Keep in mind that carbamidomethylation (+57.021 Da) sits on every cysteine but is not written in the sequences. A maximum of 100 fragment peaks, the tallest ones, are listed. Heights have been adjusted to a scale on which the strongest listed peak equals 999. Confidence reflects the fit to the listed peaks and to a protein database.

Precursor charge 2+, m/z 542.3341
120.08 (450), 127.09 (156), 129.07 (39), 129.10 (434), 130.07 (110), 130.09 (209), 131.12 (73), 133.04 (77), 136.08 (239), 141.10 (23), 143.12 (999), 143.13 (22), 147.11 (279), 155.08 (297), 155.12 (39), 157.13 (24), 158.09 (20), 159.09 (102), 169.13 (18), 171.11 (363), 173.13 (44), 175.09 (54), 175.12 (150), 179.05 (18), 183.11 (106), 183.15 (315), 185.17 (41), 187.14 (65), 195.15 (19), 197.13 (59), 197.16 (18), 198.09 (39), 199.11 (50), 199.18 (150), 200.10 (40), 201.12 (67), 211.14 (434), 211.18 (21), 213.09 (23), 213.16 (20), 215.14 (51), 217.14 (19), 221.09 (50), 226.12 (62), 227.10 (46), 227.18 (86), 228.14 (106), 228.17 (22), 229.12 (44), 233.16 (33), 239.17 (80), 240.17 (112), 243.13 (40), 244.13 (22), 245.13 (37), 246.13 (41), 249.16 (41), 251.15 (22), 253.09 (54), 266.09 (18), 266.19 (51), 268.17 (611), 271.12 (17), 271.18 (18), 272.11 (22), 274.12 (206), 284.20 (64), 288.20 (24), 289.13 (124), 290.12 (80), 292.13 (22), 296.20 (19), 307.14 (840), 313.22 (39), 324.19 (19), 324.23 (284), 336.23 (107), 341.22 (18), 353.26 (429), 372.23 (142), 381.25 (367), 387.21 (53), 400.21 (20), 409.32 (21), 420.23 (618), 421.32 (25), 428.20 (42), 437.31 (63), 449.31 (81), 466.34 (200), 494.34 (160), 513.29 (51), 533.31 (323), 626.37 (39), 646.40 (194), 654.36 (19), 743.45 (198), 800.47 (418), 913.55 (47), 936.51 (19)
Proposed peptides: {"GLIGPLIICK": "tentative, 50%", "GLIGPLLICK": "tentative, 50%"}
Leucine and isoleucine cannot be told apart here.
Marked peaks under the best match: 147.11 is y1; 307.14 is y2; 420.23 is y3; 533.31 is y4; 646.40 is y5; 743.45 is y6; 372.23 is y6 2+; 800.47 is y7; 913.55 is y8; 171.11 is b2; 284.20 is b3; 341.22 is b4; 129.10 is y1-H2O; 130.09 is y1-NH3; 289.13 is y2-H2O; 290.12 is y2-NH3; 266.19 is b3-H2O; 143.12 is a2; 313.22 is a4; 268.17 is internal IGP; 324.23 is internal PLI; 381.25 is internal LIGP; 387.21 is internal IIC; 437.31 is internal PLII; 133.04 is immonium C(cam)

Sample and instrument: Proteins were proteolysed with trypsin. Peptides were fragmented with HCD and the spectra were recorded on Q Exactive.